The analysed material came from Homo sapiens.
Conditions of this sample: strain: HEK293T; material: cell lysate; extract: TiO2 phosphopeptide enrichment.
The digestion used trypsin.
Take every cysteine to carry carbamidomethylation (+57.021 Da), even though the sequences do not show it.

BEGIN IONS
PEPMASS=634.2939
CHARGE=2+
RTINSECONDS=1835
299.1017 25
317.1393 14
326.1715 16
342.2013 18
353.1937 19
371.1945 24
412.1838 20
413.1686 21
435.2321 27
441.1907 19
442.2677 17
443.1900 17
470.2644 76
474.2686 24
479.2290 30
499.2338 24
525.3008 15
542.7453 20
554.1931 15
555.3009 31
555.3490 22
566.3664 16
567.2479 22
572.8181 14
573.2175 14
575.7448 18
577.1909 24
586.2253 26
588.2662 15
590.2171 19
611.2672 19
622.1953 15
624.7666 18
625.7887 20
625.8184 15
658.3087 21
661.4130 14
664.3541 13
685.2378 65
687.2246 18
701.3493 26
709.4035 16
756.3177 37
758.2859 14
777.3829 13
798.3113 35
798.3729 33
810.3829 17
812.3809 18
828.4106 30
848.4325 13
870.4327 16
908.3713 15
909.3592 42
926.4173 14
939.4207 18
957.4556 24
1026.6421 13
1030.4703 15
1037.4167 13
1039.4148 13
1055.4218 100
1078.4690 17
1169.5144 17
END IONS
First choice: VLEQIMDS(+79.97)PR (99%)
Chemical formula: C50H87N14O20PS
Calculated mass: 1266.5679 Da
Precursor mass error: +4.2 ppm
Share of listed intensity explained: 39%
Protein: RPA-related protein RADX (RADX, Q6NSI4)
Location: 49-58
Protein's organism: Homo sapiens
Peak identities: 554.19 [y4]; 685.24 [y5]; 798.31 [y6]; 1055.42 [y8]; 342.20 [b3]; 470.26 [b4]; 828.41 [y7-H3PO4]; 908.37 [y7-H2O]; 909.36 [y7-NH3]; 957.46 [y8-H3PO4]; 1037.42 [y8-H2O]; 479.23 [y8-H3PO4²⁺]; 575.74 [y9-H2O²⁺]; 812.38 [b7-NH3]; 442.27 [a4]; 625.79 [prec-NH3²⁺]; 371.19 [int. LEQ]